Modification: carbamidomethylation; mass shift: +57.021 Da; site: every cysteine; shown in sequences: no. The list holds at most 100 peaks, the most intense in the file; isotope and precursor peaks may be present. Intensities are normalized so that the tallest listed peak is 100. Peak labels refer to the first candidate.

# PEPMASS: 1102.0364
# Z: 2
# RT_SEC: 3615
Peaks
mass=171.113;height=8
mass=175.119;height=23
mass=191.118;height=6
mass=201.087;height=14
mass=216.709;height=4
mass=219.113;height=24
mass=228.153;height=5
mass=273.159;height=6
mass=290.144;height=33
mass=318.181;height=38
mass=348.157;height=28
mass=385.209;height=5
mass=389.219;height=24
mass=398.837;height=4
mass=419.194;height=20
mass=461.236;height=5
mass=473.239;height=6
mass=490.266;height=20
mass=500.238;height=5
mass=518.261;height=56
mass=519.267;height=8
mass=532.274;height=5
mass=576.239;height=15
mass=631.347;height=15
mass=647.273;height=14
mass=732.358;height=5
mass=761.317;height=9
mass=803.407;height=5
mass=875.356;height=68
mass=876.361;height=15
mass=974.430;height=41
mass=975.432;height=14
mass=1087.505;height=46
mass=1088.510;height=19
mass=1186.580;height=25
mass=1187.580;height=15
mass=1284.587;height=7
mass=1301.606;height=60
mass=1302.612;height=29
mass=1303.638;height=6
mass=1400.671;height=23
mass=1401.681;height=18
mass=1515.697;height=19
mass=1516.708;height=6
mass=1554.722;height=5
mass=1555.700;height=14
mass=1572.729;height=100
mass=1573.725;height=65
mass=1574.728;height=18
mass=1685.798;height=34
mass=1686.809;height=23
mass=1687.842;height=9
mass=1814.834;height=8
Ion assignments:
- 175.119: y1
- 290.144: y2
- 576.239: y5
- 647.273: y6
- 761.317: y7
- 875.356: y8
- 974.430: y9
- 1087.505: y10
- 1186.580: y11
- 1301.606: y12
- 1400.671: y13
- 1515.697: y14
- 1572.729: y15
- 1685.798: y16
- 1814.834: y17
- 171.113: b2
- 318.181: b3
- 389.219: b4
- 518.261: b5
- 631.347: b6
- 803.407: b8
- 1284.587: y12-NH3
- 1554.722: y15-H2O
- 1555.700: y15-NH3
- 490.266: a5
- 191.118: int FA-CO
- 201.087: int AE
- 219.113: int FA
- 348.157: int FAE
- 385.209: int IGDV
- 461.236: int FAEI
- 519.267: b5 13C
- 876.361: y8 13C
- 975.432: y9 13C
- 1088.510: y10 13C
- 1187.580: y11 13C
- 1302.612: y12 13C
- 1401.681: y13 13C
- 1516.708: y14 13C
- 1573.725: y15 13C
- 1574.728: y15 13C2
- 1686.809: y16 13C
Ranking:
* AVFAEIGDVDVLVNNAGNDDR (99%)
Calculated mass: 2202.0553 Da; Error: +1.3 ppm; Intensity explained: 93%; Cleavages seen: 17 of 20; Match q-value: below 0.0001; Protein's organism: Caulobacter vibrioides; Measured neutral mass: 2202.058 Da

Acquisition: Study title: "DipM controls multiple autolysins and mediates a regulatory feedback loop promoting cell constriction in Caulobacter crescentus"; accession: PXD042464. This sample is of Caulobacter vibrioides origin. Sample conditions: strain: NA1000 derivative; material: cells; extract: anti-FLAG co-immunoprecipitation after formaldehyde crosslinking. Digestion of the proteins employed trypsin. Instrument = Q Exactive Plus; fragmentation = HCD.